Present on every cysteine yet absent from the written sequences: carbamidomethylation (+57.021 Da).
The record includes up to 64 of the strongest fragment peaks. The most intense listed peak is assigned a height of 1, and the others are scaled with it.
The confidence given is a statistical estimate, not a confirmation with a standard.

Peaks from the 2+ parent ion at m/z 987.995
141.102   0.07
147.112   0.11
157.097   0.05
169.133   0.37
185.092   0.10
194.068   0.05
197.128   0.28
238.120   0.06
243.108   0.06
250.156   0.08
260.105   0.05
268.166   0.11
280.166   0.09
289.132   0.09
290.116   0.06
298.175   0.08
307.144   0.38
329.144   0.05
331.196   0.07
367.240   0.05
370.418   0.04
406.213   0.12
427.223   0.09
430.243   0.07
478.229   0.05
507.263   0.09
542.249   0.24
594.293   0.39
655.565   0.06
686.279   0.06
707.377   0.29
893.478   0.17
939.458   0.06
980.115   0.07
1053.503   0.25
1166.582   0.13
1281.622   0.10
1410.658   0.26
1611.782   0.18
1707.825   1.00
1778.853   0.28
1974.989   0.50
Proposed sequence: VPAPSIEDICSVLSTVCK 99%
Modified residues: only the fixed ones; Intensity explained: 84%; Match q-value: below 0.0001; Neutral mass: 1973.975 Da
Fragment ions:
141.102   0.07 "unassigned"
147.112   0.11 "y1+"
157.097   0.05 "int PS-CO"
169.133   0.37 "a2+"
185.092   0.10 "int PS"
194.068   0.05 "unassigned"
197.128   0.28 "b2+"
238.120   0.06 "unassigned"
243.108   0.06 "unassigned"
250.156   0.08 "b3-H2O+"
260.105   0.05 "int VC"
268.166   0.11 "b3+"
280.166   0.09 "int PSI-H2O"
289.132   0.09 "y2-H2O+"
290.116   0.06 "y2-NH3+"
298.175   0.08 "int PSI"
307.144   0.38 "y2+"
329.144   0.05 "unassigned"
331.196   0.07 "unassigned"
367.240   0.05 "unassigned"
370.418   0.04 "unassigned"
406.213   0.12 "y3+"
427.223   0.09 "unassigned"
430.243   0.07 "unassigned"
478.229   0.05 "unassigned"
507.263   0.09 "y4+"
542.249   0.24 "int PSIED"
594.293   0.39 "y5+"
655.565   0.06 "unassigned"
686.279   0.06 "unassigned"
707.377   0.29 "y6+"
893.478   0.17 "y8+"
939.458   0.06 "unassigned"
980.115   0.07 "unassigned"
1053.503   0.25 "y9+"
1166.582   0.13 "y10+"
1281.622   0.10 "y11+"
1410.658   0.26 "y12+"
1611.782   0.18 "unassigned"
1707.825   1.00 "y15+"
1778.853   0.28 "y16+"
1974.989   0.50 "p+"

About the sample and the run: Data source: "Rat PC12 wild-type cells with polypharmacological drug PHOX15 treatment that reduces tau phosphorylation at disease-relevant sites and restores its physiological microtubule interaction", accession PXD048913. The sample is from Rattus norvegicus. Digestion protease: trypsin. Run on Q Exactive.